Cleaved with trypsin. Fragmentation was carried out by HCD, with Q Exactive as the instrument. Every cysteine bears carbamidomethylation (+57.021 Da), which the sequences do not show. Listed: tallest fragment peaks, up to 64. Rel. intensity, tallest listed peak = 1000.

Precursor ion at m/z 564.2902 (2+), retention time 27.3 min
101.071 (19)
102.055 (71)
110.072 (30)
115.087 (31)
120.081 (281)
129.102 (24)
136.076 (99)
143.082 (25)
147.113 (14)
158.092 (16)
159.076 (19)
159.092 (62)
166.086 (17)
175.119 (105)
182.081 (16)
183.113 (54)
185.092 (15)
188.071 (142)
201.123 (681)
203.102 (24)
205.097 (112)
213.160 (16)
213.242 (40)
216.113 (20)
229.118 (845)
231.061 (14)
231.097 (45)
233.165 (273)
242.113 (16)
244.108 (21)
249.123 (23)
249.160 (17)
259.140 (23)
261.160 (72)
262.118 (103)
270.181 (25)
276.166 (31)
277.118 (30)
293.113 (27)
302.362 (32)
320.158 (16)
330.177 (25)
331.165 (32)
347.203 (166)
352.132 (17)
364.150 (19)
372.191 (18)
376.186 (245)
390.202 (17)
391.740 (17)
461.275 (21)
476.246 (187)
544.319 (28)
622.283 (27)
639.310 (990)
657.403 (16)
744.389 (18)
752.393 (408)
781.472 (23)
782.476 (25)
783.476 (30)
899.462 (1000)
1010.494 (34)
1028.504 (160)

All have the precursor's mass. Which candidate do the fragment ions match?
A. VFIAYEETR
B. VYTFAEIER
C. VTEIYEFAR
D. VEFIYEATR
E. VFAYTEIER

Answer: D (VEFIYEATR). The counts of b and y ions that match are 3 for A, 2 for B, 3 for C, 11 for D and 2 for E.

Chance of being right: 99%
Interpreted peaks: 102.055 -> Imm-E, 120.081 -> Imm-F, 136.076 -> Imm-Y, 158.092 -> y(1)-NH3, 175.119 -> y(1), 201.123 -> a(2), 229.118 -> b(2), 233.165 -> internal FI-CO, 249.123 -> internal EF-CO, 259.140 -> y(2)-NH3, 261.160 -> internal FI, 276.166 -> y(2), 277.118 -> internal EF, 293.113 -> internal YE, 320.158 -> y(5) 2+, 330.177 -> y(3)-NH3, 347.203 -> y(3), 364.150 -> internal YEA, 372.191 -> internal EFI-H2O, 376.186 -> b(3), 390.202 -> internal EFI, 476.246 -> y(4), 622.283 -> y(5)-NH3, 639.310 -> y(5), 752.393 -> y(6), 899.462 -> y(7), 1010.494 -> y(8)-H2O, 1028.504 -> y(8)